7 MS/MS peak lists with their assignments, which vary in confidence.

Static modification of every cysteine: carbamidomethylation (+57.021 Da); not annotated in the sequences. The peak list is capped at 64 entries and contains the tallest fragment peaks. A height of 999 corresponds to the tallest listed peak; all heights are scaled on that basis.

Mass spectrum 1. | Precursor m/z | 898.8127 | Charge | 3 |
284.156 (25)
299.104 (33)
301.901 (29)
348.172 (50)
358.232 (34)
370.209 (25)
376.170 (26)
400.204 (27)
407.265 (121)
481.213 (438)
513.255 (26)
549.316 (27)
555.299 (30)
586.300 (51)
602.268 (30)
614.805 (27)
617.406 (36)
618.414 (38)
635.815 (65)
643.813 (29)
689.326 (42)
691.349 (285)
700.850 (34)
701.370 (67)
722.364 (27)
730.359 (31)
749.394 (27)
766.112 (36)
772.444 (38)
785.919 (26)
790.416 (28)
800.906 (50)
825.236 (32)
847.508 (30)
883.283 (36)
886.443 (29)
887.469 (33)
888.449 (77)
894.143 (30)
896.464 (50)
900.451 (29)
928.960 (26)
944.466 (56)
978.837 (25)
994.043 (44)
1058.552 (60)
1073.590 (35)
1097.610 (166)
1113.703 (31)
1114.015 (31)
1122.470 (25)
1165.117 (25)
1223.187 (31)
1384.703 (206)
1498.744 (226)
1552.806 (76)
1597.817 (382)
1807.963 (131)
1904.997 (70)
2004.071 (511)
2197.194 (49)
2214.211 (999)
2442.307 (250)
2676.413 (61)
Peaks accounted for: 481.21 y4, 691.35 y6, 790.42 y7, 887.47 y8, 1097.61 y10, 944.47 b8, 614.81 b11++, 1384.70 b13, 1498.74 b14, 1597.82 b15, 1807.96 b17, 1905.00 b18, 2004.07 b19, 2214.21 b21, 2442.31 b23, 2197.19 b21-NH3, 370.21 internal VGVN, 376.17 internal PMF, 407.27 internal VPIP, 617.41 internal PIPVPL
Proposed sequence: KYAHMVDVGQVGVNVPIPVPLPMFS
Reliability: very likely
Specificity: one end was not made by the enzyme

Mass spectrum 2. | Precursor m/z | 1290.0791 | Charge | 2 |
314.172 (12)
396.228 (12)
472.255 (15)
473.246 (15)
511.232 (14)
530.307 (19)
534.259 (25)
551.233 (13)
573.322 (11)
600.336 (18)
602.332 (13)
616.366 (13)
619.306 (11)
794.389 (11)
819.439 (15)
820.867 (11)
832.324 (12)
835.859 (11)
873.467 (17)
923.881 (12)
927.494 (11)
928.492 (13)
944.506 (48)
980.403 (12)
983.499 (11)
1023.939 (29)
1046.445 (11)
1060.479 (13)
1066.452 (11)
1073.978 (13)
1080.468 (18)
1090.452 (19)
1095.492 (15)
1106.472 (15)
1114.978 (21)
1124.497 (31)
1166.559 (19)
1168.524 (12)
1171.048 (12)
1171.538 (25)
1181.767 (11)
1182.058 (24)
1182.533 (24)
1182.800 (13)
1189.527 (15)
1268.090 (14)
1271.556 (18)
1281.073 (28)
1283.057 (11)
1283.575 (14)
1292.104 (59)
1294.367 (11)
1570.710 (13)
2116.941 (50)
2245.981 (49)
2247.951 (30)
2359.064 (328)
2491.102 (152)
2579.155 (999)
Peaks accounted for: 534.26 y5, 600.34 b6, 873.47 b9, 944.51 b10, 2116.94 b22, 2245.98 b23, 2359.06 b24, 1114.98 b23-NH3++, 1281.07 parent-H2O++, 2579.16 parent, 314.17 internal AEI
Proposed sequence: ISSIQATTAAGSGHPTSCCSAAEIMA
Reliability: very likely
Specificity: one end was not made by the enzyme

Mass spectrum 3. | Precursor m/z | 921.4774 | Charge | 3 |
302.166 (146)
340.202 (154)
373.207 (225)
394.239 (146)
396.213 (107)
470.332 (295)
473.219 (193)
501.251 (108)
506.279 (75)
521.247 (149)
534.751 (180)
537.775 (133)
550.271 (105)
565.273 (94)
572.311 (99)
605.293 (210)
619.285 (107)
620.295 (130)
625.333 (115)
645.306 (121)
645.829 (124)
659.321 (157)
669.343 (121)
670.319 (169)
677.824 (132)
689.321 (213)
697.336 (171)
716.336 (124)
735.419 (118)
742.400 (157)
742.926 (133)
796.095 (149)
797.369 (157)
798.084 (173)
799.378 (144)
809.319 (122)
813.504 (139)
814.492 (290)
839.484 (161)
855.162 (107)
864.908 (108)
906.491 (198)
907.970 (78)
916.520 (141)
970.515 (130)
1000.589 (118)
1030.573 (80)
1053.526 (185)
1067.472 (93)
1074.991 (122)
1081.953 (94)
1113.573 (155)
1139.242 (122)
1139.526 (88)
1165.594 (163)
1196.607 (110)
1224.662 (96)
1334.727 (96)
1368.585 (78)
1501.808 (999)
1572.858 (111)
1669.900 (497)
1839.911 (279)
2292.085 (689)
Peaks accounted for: 470.33 y4, 1113.57 y20++, 302.17 b3, 373.21 b4, 1067.47 b10, 697.34 b14++, 1839.91 b17, 1053.53 b19++, 2292.09 b21, 907.97 y16-NH3++
Proposed sequence: TTVAYHEAGHAVVGWFLEHADPLLK as its M+1 isotope
Reliability: long shot

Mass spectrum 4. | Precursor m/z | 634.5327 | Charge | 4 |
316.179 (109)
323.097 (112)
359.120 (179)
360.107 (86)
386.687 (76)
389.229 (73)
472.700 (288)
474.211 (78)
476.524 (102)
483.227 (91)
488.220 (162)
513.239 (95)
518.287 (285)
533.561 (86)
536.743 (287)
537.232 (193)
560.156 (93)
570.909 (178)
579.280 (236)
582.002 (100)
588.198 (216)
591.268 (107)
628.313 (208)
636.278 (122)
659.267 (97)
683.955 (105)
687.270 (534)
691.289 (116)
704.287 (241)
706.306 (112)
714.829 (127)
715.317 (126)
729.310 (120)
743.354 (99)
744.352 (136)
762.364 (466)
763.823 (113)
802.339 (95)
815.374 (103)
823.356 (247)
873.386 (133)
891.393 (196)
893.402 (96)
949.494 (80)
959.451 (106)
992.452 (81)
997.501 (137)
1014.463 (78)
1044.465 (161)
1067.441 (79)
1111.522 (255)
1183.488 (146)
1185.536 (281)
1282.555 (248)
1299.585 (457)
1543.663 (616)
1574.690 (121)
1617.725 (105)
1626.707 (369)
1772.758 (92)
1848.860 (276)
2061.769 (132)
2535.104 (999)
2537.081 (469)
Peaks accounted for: 518.29 y5, 762.36 y7, 891.39 y8, 992.45 y9, 1848.86 y16, 588.20 b5, 687.27 b6, 815.37 b7, 472.70 b8++, 536.74 b9++, 1185.54 b10, 1299.59 b11, 714.83 b12++, 1543.66 b13, 744.35 y7-H2O, 873.39 y8-H2O, 488.22 y9-NH3++, 1574.69 y14-NH3, 1282.56 b11-NH3, 706.31 b12-NH3++, 763.82 b13-NH3++, 1626.71 b14-H2O, 659.27 a6, 2535.10 parent, 359.12 internal NED
Proposed sequence: M[Oxidation]E[Dehydrated]AEEVKEQINEDTEEDGGEKK
Reliability: long shot
Not ruled out: M[Oxidation]EAEE[Dehydrated]VKEQINEDTEEDGGEKK (long shot); M[Oxidation]EAE[Dehydrated]EVKEQINEDTEEDGGEKK (long shot)

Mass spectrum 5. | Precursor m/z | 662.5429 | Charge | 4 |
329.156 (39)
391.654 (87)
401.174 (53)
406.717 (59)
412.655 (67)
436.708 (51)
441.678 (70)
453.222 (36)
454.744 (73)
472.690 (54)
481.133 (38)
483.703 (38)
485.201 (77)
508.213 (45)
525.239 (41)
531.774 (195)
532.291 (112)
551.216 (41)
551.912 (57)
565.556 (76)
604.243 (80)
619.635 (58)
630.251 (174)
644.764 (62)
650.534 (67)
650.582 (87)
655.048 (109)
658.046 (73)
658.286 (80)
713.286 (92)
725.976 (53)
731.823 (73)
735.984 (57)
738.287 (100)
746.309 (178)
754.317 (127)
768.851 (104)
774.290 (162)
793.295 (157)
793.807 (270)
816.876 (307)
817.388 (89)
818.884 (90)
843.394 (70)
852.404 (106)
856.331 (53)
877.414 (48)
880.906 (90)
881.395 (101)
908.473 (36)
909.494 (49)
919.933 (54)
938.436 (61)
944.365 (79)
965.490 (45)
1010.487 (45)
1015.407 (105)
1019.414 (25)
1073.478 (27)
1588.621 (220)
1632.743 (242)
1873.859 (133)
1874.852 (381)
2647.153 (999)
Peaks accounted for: none
Proposed sequence: no peptide assigned

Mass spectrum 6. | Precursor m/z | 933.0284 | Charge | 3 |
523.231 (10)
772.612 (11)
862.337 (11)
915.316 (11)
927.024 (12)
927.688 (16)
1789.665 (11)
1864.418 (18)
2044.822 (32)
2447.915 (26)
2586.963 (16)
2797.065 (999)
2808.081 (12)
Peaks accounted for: 2447.92 y20, 862.34 y21+++, 927.02 parent-H2O+++, 2797.07 parent
Proposed sequence: PDHCEDGLCTNSCGHEDKYTNCK
Reliability: toss-up

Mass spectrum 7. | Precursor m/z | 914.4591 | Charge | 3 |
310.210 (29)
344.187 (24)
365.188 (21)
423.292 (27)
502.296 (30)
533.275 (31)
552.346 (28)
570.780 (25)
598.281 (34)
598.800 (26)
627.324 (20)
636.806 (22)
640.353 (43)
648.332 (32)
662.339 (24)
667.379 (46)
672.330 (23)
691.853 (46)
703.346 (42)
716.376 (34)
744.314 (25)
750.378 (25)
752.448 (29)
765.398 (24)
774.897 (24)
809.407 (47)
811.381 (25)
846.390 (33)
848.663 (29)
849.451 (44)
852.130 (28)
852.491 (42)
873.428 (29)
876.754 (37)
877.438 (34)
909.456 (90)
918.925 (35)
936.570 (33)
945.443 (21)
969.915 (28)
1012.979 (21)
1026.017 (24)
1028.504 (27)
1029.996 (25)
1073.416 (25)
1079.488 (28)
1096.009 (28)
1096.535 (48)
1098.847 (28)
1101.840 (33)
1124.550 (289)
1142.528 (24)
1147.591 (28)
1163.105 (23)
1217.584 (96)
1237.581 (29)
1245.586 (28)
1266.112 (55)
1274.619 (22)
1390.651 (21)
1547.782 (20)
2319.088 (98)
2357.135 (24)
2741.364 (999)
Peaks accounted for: 502.30 y4, 752.45 y6, 1124.55 y9, 945.44 y16++, 2319.09 y20, 1266.11 y22++, 310.21 b3, 423.29 b4, 552.35 b5, 667.38 b6, 852.49 b8, 809.41 b15++, 1147.59 b11-H2O, 691.85 b13-NH3++, 2741.36 parent
Proposed sequence: LPVLEN[Deamidated]GKPDTSFFAPDCIHLNQK
Reliability: very likely

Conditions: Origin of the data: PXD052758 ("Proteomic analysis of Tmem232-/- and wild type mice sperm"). In terms of species, the sample is from Mus musculus. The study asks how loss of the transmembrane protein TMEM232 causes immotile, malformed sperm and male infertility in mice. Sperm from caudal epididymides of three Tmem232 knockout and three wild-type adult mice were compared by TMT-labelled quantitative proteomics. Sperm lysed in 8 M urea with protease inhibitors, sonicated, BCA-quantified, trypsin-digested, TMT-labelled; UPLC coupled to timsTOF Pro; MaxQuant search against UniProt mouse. Proteins were cut into peptides with trypsin. Measurements were performed with timsTOF Pro as the instrument. Charge deconvolution was applied to those fragments whose charge was readable.